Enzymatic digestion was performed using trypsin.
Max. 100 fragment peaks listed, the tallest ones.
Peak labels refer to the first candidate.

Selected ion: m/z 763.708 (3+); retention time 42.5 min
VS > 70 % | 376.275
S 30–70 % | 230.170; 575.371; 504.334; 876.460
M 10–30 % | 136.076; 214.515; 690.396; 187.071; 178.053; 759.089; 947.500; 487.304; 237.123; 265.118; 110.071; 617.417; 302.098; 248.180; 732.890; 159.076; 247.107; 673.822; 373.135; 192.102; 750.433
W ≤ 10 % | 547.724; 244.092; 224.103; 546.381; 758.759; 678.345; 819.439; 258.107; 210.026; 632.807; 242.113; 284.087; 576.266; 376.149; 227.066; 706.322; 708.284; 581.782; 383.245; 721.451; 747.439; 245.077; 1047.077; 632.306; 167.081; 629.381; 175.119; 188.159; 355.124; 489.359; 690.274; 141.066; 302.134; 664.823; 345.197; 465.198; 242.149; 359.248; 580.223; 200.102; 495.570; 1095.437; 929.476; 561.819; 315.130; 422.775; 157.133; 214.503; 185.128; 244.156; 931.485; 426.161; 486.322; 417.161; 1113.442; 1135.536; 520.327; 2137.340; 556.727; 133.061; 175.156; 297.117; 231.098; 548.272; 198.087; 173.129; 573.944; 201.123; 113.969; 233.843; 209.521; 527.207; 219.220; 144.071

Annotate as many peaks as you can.
376.275 y1 +K[TMT6plex]
504.334 y2 +Q
575.371 y3 +A
690.396 y4 +D
819.439 y5 +E
876.460 y6 +G
947.500 y7 +A
265.118 b2 +YT
465.198 b4 +EA
580.223 b5 +D
708.284 b6 +Q
359.248 y1-NH3
486.322 y2-H2O
487.304 y2-NH3
244.156 y2-NH3^2
247.107 b2-H2O
376.149 b3-H2O
690.274 b6-H2O
1113.442 b10-NH3
237.123 a2
242.149 int(IAG)
258.107 int(AGE)
284.087 int(GED-H2O)
302.098 int(GED)
302.134 int(TEA)
315.130 int(ADQ)
373.135 int(AGED)
417.161 int(TEAD)
136.076 imm. Y
230.170 cleaved tag

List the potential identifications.
1. YTEADQYGTTVIAGEDAQK[TMT6plex] (99%)

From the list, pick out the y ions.
y1, y2, y3, y4, y5, y6 and y7.

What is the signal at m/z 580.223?
Ion: b5. m/z: 580.223. Corresponds to the first 5 residues (YTEAD), charge 1+.

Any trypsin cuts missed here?
No, none.

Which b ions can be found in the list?
b2, b4, b5 and b6.